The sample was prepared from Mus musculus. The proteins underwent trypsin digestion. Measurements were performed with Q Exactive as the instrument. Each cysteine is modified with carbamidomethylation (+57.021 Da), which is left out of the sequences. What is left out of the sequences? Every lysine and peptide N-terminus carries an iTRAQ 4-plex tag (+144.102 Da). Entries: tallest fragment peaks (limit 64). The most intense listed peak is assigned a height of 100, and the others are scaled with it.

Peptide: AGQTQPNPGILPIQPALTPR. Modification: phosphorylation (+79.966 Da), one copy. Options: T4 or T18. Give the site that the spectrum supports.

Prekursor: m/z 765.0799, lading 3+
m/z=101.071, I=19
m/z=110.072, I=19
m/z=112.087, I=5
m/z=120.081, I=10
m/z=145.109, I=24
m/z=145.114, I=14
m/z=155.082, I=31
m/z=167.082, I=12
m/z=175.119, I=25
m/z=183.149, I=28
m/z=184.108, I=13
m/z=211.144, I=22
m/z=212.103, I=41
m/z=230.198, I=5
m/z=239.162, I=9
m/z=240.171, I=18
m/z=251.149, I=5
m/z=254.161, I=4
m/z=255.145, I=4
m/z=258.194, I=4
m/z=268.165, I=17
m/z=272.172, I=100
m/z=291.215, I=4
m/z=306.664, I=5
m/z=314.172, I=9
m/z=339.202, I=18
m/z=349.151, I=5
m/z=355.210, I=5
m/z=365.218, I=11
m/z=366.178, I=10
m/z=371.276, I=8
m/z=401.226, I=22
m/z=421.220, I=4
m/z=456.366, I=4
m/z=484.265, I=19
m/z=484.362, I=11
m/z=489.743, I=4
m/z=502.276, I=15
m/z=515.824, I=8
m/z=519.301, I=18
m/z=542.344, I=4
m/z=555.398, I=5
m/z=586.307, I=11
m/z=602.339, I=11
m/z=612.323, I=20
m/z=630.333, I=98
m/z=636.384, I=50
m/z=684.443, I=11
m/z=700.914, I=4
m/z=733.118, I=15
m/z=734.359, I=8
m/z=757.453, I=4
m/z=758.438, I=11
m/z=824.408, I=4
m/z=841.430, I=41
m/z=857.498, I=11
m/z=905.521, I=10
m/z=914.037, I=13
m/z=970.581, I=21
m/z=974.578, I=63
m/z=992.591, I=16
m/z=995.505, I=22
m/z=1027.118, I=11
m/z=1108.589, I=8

When tested against b5 at 630.333, b7 at 841.430 and b9 at 995.505, the placement at T18 holds and the placement at T4 does not. Site: T18. Peptide: AGQTQPNPGILPIQPALT(ph)PR.

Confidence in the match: 99%
Fragment matches: y1 175.119 | y2 272.172 | y6 734.359 | b3 401.226 | b4 502.276 | b5 630.333 | b7 841.430 | b9 995.505 | b10 1108.589 | y2-H2O 254.161 | y2-NH3 255.145 | y3-H3PO4 355.210 | y6-H3PO4 636.384 | y9-H3PO4 974.578 | b4-H2O 484.265 | b5-H2O 612.323 | b7-NH3 824.408 | a5 602.339 | internal PG 155.082 | internal LP-CO 183.149 | internal PN-CO 184.108 | internal LP 211.144 | internal PN 212.103 | internal PGI 268.165 | internal PIQ 339.202 | internal PNPG 366.178 | immonium Q 101.071 | immonium R-NH3 112.087 | intact tag 145.109